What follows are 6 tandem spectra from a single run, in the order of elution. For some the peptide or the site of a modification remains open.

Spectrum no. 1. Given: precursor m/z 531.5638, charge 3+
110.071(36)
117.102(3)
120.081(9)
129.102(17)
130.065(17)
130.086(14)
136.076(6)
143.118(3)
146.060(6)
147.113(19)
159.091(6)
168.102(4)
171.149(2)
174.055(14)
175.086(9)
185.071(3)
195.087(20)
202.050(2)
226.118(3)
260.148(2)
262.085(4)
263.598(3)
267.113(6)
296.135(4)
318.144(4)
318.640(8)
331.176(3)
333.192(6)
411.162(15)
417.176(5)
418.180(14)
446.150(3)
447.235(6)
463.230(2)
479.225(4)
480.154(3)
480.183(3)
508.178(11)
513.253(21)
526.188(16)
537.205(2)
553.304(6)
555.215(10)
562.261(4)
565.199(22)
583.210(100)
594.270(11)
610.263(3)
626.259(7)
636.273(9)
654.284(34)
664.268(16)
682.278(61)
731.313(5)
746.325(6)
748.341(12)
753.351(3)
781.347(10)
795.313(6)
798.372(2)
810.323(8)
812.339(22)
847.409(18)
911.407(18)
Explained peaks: imm. H = 110.071 | y1-H2O = 129.102 | y1-NH3 = 130.086 | y1 = 147.113 | imm. W = 159.091 | b2 = 195.087 | int(M[Oxidation]N) = 262.085 | b5²⁺ = 263.598 | b3 = 296.135 | int(VW[Dioxidation]) = 318.144 | y2 = 333.192 | b4 = 411.162 | y3 = 447.235 | int(W[Dioxidation]M[Oxidation]N) = 480.154 | b5-H2O = 508.178 | b5 = 526.188 | a6 = 555.215 | b6-H2O = 565.199 | b6 = 583.210 | y4 = 594.270 | a7 = 654.284 | b7-H2O = 664.268 | b7 = 682.278 | y5-CH4SO = 748.341 | a8 = 753.351 | b8 = 781.347 | y5-NH3 = 795.313 | y5 = 812.339 | y6-CH4SO = 847.409 | y6 = 911.407
Possible identities: {"HGTDDGVVW[Dioxidation]M[Oxidation]NWK": "good"}

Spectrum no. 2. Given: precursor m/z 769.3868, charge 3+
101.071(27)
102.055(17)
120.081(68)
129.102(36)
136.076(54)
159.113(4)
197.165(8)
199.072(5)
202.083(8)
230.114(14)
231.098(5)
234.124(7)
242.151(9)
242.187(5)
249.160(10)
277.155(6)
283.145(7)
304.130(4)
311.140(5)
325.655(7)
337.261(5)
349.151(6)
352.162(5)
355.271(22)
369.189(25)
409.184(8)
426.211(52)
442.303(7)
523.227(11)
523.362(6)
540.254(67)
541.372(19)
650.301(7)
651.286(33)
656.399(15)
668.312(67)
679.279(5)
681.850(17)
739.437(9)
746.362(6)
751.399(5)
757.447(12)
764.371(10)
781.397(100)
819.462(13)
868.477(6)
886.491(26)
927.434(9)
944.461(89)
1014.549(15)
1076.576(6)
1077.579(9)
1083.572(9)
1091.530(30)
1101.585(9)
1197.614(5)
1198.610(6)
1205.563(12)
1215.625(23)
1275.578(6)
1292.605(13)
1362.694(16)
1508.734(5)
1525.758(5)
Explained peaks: imm. Q = 101.071 | imm. E = 102.055 | imm. F = 120.081 | imm. Y = 136.076 | int(SN) = 202.083 | int(TE) = 231.098 | int(LQ) = 242.151 | b2 = 242.187 | int(YL-CO) = 249.160 | int(YL) = 277.155 | int(FY-CO) = 283.145 | int(FY) = 311.140 | y6-H2O²⁺ = 325.655 | b3-H2O = 337.261 | int(SNF) = 349.151 | y3-NH3 = 352.162 | b3 = 355.271 | y3 = 369.189 | y4-NH3 = 409.184 | y4 = 426.211 | b4 = 442.303 | y5-NH3 = 523.227 | b5-H2O = 523.362 | y5 = 540.254 | b5 = 541.372 | y6-H2O = 650.301 | y6-NH3 = 651.286 | b6 = 656.399 | y6 = 668.312 | b12²⁺ = 681.850 | b7-H2O = 739.437 | b7 = 757.447 | y7-NH3 = 764.371 | y7 = 781.397 | b8-H2O = 868.477 | b8 = 886.491 | y8-NH3 = 927.434 | y8 = 944.461 | b9 = 1014.549 | b10-H2O = 1083.572 | y9 = 1091.530 | b10 = 1101.585 | b11-H2O = 1197.614 | b11-H2O isotope = 1198.610 | y10 = 1205.563 | b11 = 1215.625 | y11-NH3 = 1275.578 | y11 = 1292.605 | b12 = 1362.694 | b13-NH3 = 1508.734 | b13 = 1525.758
Possible identities: {"KLISVDTEQSNFYLQNGPD[Dehydrated]R": "good"}

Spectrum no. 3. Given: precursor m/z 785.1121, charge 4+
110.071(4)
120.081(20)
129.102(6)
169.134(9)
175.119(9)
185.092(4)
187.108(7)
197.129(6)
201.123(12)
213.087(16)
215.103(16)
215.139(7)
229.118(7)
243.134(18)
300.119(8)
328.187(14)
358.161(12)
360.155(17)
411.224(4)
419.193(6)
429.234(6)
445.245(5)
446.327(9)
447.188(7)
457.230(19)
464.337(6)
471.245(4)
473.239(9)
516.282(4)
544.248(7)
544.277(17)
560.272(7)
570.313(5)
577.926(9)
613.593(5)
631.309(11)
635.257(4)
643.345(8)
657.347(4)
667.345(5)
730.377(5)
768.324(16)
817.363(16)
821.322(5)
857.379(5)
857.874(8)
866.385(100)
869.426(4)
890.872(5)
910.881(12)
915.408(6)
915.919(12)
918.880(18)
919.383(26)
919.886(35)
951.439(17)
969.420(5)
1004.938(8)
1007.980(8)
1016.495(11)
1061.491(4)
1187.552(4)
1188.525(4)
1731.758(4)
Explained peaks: imm. H = 110.071 | imm. F = 120.081 | y1 = 175.119 | a2 = 187.108 | b2 = 215.103 | int(SPD) = 300.119 | b3 = 328.187 | int(DLE) = 358.161 | int(PDF) = 360.155 | a4 = 429.234 | int(SPDF) = 447.188 | b4 = 457.230 | int(DLEI) = 471.245 | int(PDFL) = 473.239 | int(PDFLA) = 544.277 | b5 = 570.313 | y16³⁺ = 613.593 | y5 = 635.257 | int(PDFLAV) = 643.345 | b6 = 657.347 | b8 = 869.426 | y16-H2O²⁺ = 910.881 | y16²⁺ = 919.886 | y17²⁺ = 969.420 | y18²⁺ = 1004.938 | b9 = 1016.495 | y19²⁺ = 1061.491
Possible identities: {"VDLEISPDFLAVP[Oxidation]VGGHENSHC[Carbamidomethyl]IC[Carbamidomethyl]GNER": "speculative", "VDLEISPDFLAVPVGGHENSH[Oxidation]C[Carbamidomethyl]IC[Carbamidomethyl]GNER": "speculative", "VDLEISPDFLAVPVGGH[Oxidation]ENSHC[Carbamidomethyl]IC[Carbamidomethyl]GNER": "speculative"}
The fragments leave the site open.

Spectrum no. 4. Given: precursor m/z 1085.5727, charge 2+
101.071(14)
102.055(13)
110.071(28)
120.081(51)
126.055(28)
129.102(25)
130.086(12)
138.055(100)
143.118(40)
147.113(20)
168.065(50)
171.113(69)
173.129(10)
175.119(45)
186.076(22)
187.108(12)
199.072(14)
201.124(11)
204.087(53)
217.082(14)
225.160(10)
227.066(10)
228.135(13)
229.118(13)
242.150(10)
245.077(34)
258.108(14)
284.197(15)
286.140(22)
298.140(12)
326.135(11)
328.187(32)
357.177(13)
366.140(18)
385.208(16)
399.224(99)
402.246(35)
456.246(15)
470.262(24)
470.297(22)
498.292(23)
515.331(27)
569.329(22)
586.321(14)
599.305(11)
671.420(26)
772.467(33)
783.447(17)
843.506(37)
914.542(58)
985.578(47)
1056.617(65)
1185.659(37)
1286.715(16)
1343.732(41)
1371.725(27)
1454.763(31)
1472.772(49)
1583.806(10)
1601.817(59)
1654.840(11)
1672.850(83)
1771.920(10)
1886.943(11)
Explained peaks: imm. E = 102.055 | a2 = 143.118 | b2 = 171.113 | y1 = 175.119 | int(LD-CO) = 201.124 | int(IGG) = 228.135 | int(LD) = 229.118 | b3 = 284.197 | int(DVA) = 286.140 | int(VLD) = 328.187 | b4 = 399.224 | y4 = 402.246 | a5 = 470.297 | b5 = 498.292 | y5 = 515.331 | b6 = 569.329 | y7 = 671.420 | y8 = 772.467 | y9 = 843.506 | y10 = 914.542 | y11 = 985.578 | y12 = 1056.617 | y13 = 1185.659 | y14 = 1286.715 | y15 = 1343.732 | y16-H2O = 1454.763 | y16 = 1472.772 | y17-H2O = 1583.806 | y17 = 1601.817 | y18-H2O = 1654.840 | y18 = 1672.850 | y19 = 1771.920 | y20 = 1886.943
Possible identities: {"AVLDVAET[Formyl]GTEAAAATGVIGGIR": "good"}

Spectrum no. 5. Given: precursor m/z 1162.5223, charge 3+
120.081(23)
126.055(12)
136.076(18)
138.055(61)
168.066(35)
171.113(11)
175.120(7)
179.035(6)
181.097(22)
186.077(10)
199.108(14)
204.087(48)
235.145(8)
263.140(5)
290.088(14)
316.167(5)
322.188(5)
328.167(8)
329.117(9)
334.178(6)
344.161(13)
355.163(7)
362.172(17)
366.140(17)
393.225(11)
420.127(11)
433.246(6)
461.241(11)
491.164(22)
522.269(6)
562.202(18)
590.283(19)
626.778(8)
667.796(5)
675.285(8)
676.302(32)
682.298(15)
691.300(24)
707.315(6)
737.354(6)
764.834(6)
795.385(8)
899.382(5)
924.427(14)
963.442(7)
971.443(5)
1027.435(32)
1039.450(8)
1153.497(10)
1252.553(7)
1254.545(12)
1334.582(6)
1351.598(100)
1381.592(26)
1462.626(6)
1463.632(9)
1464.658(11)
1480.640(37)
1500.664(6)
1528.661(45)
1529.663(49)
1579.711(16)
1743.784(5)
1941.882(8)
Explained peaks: no ion series assigned
Possible identities: unassigned

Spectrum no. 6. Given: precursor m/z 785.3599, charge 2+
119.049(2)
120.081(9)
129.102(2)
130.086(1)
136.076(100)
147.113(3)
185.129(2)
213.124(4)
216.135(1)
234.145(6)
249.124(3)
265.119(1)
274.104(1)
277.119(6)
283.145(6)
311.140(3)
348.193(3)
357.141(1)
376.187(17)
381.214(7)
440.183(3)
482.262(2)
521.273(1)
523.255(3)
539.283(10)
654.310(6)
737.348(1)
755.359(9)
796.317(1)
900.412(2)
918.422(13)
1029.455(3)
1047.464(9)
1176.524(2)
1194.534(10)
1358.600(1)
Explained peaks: imm. F = 120.081 | y1-H2O = 129.102 | y1-NH3 = 130.086 | imm. Y = 136.076 | y1 = 147.113 | a2 = 185.129 | b2 = 213.124 | y2-H2O = 216.135 | y2 = 234.145 | int(TF) = 249.124 | int(YT) = 265.119 | int(TDG) = 274.104 | int(FE) = 277.119 | int(YF-CO) = 283.145 | int(YF) = 311.140 | a3 = 348.193 | b3 = 376.187 | y3 = 381.214 | int(YFE) = 440.183 | y4 = 482.262 | y5-H2O = 521.273 | b4 = 523.255 | y5 = 539.283 | y6 = 654.310 | y7-H2O = 737.348 | y7 = 755.359 | y8-H2O = 900.412 | y8 = 918.422 | y9-H2O = 1029.455 | y9 = 1047.464 | y10-H2O = 1176.524 | y10 = 1194.534
Possible identities: {"[Formyl]-ALYFEYTDGTFSK": "good"}

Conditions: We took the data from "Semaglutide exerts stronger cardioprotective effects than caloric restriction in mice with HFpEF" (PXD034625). Origin (species): Mus musculus. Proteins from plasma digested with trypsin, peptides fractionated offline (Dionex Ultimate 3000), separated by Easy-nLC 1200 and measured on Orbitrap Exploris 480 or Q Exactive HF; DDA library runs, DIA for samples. Sample details: material: blood plasma. The protein sample was treated with trypsin for digestion. These are HCD spectra.